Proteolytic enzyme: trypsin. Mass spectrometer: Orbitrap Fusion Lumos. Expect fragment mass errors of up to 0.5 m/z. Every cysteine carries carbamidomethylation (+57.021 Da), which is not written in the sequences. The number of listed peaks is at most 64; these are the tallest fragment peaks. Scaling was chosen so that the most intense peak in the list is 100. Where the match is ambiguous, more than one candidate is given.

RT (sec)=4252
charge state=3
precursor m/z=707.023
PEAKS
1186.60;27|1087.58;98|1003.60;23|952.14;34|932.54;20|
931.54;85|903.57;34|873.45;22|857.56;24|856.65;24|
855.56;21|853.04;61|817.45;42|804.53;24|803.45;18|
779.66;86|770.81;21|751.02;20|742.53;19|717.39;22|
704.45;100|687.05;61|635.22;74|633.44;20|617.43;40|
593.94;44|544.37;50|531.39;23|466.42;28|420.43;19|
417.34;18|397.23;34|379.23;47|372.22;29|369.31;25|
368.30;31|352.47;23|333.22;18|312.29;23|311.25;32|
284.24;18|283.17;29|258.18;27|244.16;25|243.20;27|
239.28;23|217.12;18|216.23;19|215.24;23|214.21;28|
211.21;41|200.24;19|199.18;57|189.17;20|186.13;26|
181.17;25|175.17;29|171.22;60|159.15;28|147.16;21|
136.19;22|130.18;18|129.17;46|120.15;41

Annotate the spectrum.
175.17: y_1; 417.34: y_3; 617.43: y_5; 704.45: y_6; 817.45: y_7; 931.54: y_8; 466.42: y_8²⁺; 1087.58: y_10; 544.37: y_10²⁺; 1186.60: y_11; 593.94: y_11²⁺; 687.05: y_12²⁺; 751.02: y_13²⁺; 779.66: y_14²⁺; 853.04: y_15²⁺; 903.57: y_16²⁺; 952.14: y_17²⁺; 635.22: y_17³⁺; 397.23: b_4-H2O; 189.17: a_2; 120.15: immonium F; 159.15: immonium W; 932.54: y_8 isotope

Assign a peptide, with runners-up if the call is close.
ESPTFGQWVGVNLSAENKR (prob. 0.99)

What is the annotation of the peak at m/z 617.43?
m/z 617.43 corresponds to y_5, i.e. the last 5 residues (AENKR), charge 1+.

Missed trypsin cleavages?
missed=1; after K18.

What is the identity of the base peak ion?
Ion y_6 is the peak at m/z 704.45: the last 6 residues (SAENKR), charge 1+.

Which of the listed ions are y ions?
y1, y3, y5, y6, y7, y8, y10, y11, y12, y13, y14, y15, y16 and y17.